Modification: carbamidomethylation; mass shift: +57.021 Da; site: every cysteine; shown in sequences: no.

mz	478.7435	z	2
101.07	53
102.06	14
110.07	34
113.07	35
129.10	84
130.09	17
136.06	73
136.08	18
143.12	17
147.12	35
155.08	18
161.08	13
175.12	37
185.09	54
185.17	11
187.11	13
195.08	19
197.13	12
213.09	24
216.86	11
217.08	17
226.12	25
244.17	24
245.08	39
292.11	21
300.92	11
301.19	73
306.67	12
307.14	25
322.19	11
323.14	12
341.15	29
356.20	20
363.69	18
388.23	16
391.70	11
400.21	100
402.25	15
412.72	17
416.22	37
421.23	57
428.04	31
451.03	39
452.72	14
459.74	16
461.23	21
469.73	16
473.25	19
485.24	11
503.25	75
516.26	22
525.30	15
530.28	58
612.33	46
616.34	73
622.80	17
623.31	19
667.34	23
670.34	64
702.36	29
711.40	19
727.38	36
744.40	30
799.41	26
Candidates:
1) DPQLSN(deam)GPK 0.99
PTMs: deamidation on N6 | Elemental formula: C40H65N11O16 | Precursor error: +11.9 ppm | Explained intensity: 40% | Bonds covered: 8 of 8
Interpreted peaks: 129.10 y1-H2O; 503.25 y5; 616.34 y6; 301.19 y3; 421.23 y8++; 185.09 a2; 101.07 Imm-Q; 416.22 y4; 727.38 y7-NH3; 147.12 y1; 744.40 y7; 341.15 b3; 244.17 y2; 213.09 b2; 195.08 b2-H2O; 363.69 y7-H2O++; 412.72 y8-NH3++; 130.09 y1-NH3; 323.14 b3-H2O

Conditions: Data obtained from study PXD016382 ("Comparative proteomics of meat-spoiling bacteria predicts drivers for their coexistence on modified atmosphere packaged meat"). The sample: material: bacterial cells; medium: meat simulation medium; time: exponential growth phase. Proteins were subjected to digestion with trypsin. The peptide ions were fragmented by HCD; the mass spectrometer was Q Exactive HF-X.